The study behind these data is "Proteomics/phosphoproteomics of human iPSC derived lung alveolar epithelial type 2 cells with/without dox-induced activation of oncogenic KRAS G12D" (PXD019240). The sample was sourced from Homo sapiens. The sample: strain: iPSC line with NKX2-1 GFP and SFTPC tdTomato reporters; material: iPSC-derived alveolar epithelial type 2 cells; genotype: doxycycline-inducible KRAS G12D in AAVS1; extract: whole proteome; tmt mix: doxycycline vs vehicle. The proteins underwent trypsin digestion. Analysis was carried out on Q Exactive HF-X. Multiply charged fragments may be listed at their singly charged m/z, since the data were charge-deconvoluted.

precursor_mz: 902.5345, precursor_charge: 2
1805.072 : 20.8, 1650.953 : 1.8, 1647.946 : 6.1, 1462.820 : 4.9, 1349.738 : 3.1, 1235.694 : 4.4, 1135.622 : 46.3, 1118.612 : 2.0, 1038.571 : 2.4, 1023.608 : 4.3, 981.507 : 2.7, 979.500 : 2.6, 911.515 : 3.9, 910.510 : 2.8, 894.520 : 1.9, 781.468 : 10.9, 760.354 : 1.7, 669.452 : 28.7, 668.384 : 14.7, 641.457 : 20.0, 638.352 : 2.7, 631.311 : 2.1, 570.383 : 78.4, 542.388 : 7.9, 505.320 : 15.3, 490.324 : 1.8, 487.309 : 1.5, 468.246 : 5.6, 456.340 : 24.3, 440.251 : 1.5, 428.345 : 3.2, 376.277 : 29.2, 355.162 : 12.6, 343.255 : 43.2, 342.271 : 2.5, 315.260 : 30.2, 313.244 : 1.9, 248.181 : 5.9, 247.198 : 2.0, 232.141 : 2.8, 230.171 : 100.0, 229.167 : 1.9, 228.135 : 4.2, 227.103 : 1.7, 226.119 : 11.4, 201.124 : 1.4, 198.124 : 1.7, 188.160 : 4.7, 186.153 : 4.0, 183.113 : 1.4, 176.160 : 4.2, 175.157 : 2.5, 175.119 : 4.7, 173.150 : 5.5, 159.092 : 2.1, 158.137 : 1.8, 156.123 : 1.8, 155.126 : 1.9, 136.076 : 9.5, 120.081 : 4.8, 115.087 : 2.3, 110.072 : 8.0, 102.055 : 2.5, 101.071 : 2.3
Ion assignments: 376.277 -> y1+ +K[TMT6plex], 505.320 -> y2+ +E, 668.384 -> y3+ +Y, 781.468 -> y4+ +L, 910.510 -> y5+ +E, 1038.571 -> y6+ +Q, 1135.622 -> y7+ +P, 343.255 -> b1+ +[TMT6plex]-I, 456.340 -> b2+ +L, 570.383 -> b3+ +N, 669.452 -> b4+ +V, 1023.608 -> b7+ +PQE, 487.309 -> y2-H2O+, 315.260 -> a1+, 428.345 -> a2+, 542.388 -> a3+, 641.457 -> a4+, 198.124 -> int. PQ-CO, 226.119 -> int. PQ, 228.135 -> int. LN, 355.162 -> int. PQE, 468.246 -> int. PQEL, 631.311 -> int. PQELY, 760.354 -> int. PQELYE, 101.071 -> imm. Q, 102.055 -> imm. E, 136.076 -> imm. Y, 230.171 -> tag ion
Assignment: [TMT6plex]-ILNVPQELYEK[TMT6plex]
P(correct): 99%
Formula: C78[13C]8H140N16[15N]2O23
Error: -0.2 ppm
Protein match: Acetyl-CoA carboxylase 1 (ACACA, Q13085)
Residues: 278-288
Protein's organism: Homo sapiens
Residues whose order the peaks leave open: none